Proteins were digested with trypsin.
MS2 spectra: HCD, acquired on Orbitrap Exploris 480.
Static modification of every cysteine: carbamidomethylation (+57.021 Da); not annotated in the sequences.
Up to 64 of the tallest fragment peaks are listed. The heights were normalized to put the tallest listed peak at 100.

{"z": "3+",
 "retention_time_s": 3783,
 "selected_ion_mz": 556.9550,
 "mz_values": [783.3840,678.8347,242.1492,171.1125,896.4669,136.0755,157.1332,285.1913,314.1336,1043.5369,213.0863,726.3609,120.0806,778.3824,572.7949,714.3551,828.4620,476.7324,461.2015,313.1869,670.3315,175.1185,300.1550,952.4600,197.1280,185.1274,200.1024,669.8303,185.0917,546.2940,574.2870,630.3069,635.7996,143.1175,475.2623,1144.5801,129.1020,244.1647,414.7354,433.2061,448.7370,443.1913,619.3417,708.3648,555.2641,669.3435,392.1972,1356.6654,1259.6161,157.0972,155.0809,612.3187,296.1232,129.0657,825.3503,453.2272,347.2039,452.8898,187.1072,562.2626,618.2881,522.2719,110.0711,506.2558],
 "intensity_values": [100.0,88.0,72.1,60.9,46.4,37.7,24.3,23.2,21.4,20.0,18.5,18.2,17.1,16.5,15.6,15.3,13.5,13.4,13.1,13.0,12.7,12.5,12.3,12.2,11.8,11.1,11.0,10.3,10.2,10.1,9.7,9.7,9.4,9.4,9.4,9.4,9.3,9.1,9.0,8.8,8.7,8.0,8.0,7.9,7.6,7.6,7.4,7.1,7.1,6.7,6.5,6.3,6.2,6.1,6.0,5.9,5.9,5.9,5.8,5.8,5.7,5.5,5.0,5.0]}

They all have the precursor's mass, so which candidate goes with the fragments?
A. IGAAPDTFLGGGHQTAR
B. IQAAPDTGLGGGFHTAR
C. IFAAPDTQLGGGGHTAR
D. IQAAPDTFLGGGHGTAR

Selected: A, IGAAPDTFLGGGHQTAR. How many b and y ions match? 23 for A, 8 for B, 4 for C and 8 for D.

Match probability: 99%
Peak identities: 110.0711 -> imm. H, 120.0806 -> imm. F, 129.0657 -> int(GA), 143.1175 -> a2, 171.1125 -> b2, 175.1185 -> y1, 185.0917 -> int(PD-CO), 200.1024 -> int(GAA), 213.0863 -> int(PD), 242.1492 -> b3, 285.1913 -> a4, 296.1232 -> int(PDT-H2O), 313.1869 -> b4, 314.1336 -> int(PDT), 347.2039 -> y3, 392.1972 -> y8 2+, 448.7370 -> y9 2+, 461.2015 -> int(PDTF), 475.2623 -> y4, 522.2719 -> y10 2+, 572.7949 -> y11 2+, 574.2870 -> int(PDTFL), 612.3187 -> y5, 630.3069 -> y12 2+, 669.3435 -> y6, 669.8303 -> y13-H2O 2+, 670.3315 -> y13-H2O 2+ isotope, 678.8347 -> y13 2+, 714.3551 -> y14 2+, 726.3609 -> y7, 778.3824 -> y16 2+, 783.3840 -> y8, 896.4669 -> y9, 1043.5369 -> y10, 1144.5801 -> y11, 1259.6161 -> y12, 1356.6654 -> y13
Probably mixed in: AIDVFGNPNSVHGEGR, 3+, precursor 556.94. Ions: 185.1274 -> b2, 300.1550 -> b3, 546.2940 -> b5, 555.2641 -> y5, 952.4600 -> y9